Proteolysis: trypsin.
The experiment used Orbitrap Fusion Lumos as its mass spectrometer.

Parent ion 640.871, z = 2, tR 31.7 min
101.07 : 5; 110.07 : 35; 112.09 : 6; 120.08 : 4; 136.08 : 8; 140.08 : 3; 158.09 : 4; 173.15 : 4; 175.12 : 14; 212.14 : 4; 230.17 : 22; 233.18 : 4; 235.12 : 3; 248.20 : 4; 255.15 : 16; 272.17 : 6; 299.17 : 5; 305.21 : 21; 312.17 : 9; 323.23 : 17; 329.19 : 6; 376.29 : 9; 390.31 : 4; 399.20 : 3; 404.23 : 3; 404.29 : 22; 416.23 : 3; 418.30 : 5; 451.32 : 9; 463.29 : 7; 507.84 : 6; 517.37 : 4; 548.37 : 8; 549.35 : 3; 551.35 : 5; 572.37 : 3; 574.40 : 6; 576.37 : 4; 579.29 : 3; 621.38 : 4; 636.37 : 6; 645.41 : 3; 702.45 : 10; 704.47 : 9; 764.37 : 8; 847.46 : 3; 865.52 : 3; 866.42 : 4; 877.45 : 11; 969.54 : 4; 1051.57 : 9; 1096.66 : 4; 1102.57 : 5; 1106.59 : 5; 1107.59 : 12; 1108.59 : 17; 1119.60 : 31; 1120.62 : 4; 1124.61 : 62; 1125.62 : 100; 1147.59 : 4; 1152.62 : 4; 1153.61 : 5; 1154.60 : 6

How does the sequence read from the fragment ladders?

The precursor ion (m/z 640.871, charge 2+) has a neutral mass of 1279.727 Da.

y-ion series, C-terminus onward, starting at 19.018 (water plus a proton):
y1 175.12: +156.10 = R
y2 272.17: +97.05 = P
y3 329.19: +57.02 = G
y4 416.23: +87.04 = S
y5 579.29: +163.06 = Y
y7 764.37: +185.08 = tentatively A + N, or G + Q, order unknown
y8 877.45: +113.08 = L/I
From the last y ion to the whole peptide (MH+): 403.28 = V with the terminal +304.21

b ladder from the N-terminus, baseline proton = 1.007:
b1 404.29: +403.28 = V with the terminal +304.21
b2 517.37: +113.08 = L/I
b3 574.40: +57.03 = G
b4 702.45: +128.05 = Q
b5 865.52: +163.07 = Y

Assigned peptide (tmtpro)-VLGQYSGPR, theoretical mass 1279.721 Da. These steps cannot tell L from I.

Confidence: 99%
Assigned peaks: immonium Q 101.07, immonium R-NH3 112.09, immonium Y 136.08, y1-NH3 158.09, y1 175.12, y2-NH3 255.15, y2 272.17, int. LGQ 299.17, tag ion 305.21, y3-NH3 312.17, y3 329.19, a1 376.29, y4-NH3 399.20, b1 404.29, y4 416.23, b2 517.37, b3 574.40, y5 579.29, b4 702.45, y7 764.37, b5 865.52, y8 877.45